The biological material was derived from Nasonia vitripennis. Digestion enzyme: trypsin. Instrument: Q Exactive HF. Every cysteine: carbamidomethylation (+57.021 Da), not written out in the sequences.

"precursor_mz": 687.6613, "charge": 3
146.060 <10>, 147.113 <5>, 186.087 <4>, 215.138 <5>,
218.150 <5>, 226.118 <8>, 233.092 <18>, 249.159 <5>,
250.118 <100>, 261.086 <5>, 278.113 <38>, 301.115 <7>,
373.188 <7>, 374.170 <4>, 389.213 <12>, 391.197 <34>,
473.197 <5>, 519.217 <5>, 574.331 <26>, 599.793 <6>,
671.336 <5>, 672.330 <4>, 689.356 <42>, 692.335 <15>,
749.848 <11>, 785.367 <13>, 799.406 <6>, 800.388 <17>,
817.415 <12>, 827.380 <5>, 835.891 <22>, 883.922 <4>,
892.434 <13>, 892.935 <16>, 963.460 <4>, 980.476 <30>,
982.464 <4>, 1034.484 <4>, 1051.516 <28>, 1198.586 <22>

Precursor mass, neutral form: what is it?
Subtract 1.00728 from the m/z and multiply the result by 3: 2059.962 Da.

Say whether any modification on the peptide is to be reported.
Yes, namely deamidation on N13.

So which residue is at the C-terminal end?
Lysine (K).

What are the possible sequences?
#1 NYLTADGQFAYQN[Deamidated]GKGNAK: 99%

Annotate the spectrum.
147.113 is y1+; 218.150 is y2+; 389.213 is y4+; 574.331 is y6+; 689.356 is y7+; 817.415 is y8+; 980.476 is y9+; 1051.516 is y10+; 1198.586 is y11+; 599.793 is y11++; 692.335 is y13++; 749.848 is y14++; 785.367 is y15++; 835.891 is y16++; 892.434 is y17++; 278.113 is b2+; 391.197 is b3+; 672.330 is y7-NH3+; 800.388 is y8-NH3+; 963.460 is y9-NH3+; 1034.484 is y10-NH3+; 827.380 is y16-NH3++; 883.922 is y17-NH3++; 261.086 is b2-NH3+; 373.188 is b3-H2O+; 374.170 is b3-NH3+; 250.118 is a2+; 186.087 is GQ internal; 215.138 is LT internal; 301.115 is DGQ internal; 892.935 is y17++ M+1

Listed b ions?
b2 and b3.

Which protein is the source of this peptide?
Apolipophorins (100120378, A0A7M7G5E8), residues 1434 to 1452.

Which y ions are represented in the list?
y1, y2, y4, y6, y7, y8, y9, y10, y11, y13, y14, y15, y16 and y17.

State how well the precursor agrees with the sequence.
A theoretical m/z of 687.6606 puts the error at +1.0 ppm.